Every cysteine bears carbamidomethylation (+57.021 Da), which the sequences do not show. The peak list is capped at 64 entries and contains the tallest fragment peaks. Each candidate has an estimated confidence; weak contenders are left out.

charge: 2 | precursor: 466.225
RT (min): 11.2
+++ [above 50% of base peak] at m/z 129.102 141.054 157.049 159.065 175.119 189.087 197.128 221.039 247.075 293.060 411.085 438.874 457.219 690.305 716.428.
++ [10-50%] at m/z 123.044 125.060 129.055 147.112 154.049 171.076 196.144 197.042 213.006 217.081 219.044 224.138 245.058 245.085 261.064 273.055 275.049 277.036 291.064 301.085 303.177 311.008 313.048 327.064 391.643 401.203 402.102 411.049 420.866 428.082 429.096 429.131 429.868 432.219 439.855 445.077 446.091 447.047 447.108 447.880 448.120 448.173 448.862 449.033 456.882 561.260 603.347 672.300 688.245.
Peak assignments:
* 175.119 = y1
* 224.138 = b2-H2O
* 303.177 = y2
* 432.219 = y3
* 457.219 = precursor-H2O++
* 561.260 = y4
* 672.300 = y5-H2O
* 690.305 = y5
Call: QLEEEQR
Posterior probability: 0.99
Calculated mass: 930.4407 Da; Backbone bonds with an ion: 5 of 6; Observed mass: 930.435 Da

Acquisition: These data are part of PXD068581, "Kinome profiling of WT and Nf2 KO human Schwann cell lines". Source organism: Homo sapiens. The sample: strain: hTERT ipn02.3 2lambda Schwann cell line; material: cultured Schwann cells; genotype: NF2 knockout; clone: NF2 knockout clone 3; medium: DMEM with 10% fetal bovine serum; extract: multiplexed kinase inhibitor bead (MIB) enrichment. Digestion enzyme: trypsin. The mass spectrometer used was Q Exactive HF, with HCD as the fragmentation method.